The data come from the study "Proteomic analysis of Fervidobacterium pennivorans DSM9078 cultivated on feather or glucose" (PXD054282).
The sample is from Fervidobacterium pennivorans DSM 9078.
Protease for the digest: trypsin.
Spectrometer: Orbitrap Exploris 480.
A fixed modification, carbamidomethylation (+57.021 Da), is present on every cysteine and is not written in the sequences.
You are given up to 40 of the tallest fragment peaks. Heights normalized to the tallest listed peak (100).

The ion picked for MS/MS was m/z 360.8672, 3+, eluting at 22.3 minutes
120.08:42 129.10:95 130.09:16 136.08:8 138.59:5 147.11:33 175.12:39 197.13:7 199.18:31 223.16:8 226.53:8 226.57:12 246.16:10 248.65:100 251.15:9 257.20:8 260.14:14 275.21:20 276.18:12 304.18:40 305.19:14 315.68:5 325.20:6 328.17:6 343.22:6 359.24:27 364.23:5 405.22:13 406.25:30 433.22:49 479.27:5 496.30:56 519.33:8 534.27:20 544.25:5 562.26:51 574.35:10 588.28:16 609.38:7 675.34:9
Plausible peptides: {"RFEELMKK": 0.85, "RFEEIMKK": 0.15}
I/L variants: identical fragment masses.
Mods: none
Chemical formula: C48H81N13O13S
Calculated monoisotopic mass: 1079.5798 Da
Mass error: +0.0 ppm
Matched intensity: 53%
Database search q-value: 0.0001
From protein: Rubrerythrin diiron-binding domain-containing protein (Ferpe_1144, H9UCK2)
Protein positions: 49-56
Taxon: Fervidobacterium pennivorans
Observed mass: 1079.580 Da
Order not fixed by the main ion series: R1-F2
Peak labels for the first candidate: {"147.11": "y(1)", "275.21": "y(2)", "406.25": "y(3)", "519.33": "y(4)", "304.18": "b(2)", "433.22": "b(3)", "562.26": "b(4)", "675.34": "b(5)", "129.10": "y(1)-H2O", "130.09": "y(1)-NH3", "257.20": "y(2)-H2O", "315.68": "y(5)-H2O^2+", "544.25": "b(4)-H2O", "276.18": "a(2)", "405.22": "a(3)", "534.27": "a(4)", "120.08": "imm(F)"}